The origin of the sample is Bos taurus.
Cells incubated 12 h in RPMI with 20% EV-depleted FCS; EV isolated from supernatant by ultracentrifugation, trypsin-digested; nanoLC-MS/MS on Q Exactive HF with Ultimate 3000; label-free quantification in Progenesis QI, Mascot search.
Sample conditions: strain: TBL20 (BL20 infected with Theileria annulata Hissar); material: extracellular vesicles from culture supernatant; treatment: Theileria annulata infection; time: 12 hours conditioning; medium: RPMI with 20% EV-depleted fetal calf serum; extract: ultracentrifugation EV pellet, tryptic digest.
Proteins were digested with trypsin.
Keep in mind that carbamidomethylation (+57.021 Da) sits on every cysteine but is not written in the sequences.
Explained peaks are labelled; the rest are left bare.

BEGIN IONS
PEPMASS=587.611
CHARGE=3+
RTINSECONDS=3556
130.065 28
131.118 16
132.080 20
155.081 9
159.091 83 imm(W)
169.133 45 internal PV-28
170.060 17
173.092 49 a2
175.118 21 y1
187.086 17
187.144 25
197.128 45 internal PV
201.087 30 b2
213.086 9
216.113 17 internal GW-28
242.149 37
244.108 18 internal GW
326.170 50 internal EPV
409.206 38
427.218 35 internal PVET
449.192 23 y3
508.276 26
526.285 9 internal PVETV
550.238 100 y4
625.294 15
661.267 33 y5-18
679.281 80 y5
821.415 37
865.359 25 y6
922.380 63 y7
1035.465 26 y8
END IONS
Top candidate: AEPVETVLGWETCNR
Certainty: 0.99
PTMs: only the fixed ones
Share of listed intensity explained: 72%
Backbone bonds with an ion: 8 of 14
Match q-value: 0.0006
Protein: Phospholipid scramblase (PLSCR3, Q1RMW0)
Protein's organism: Bos taurus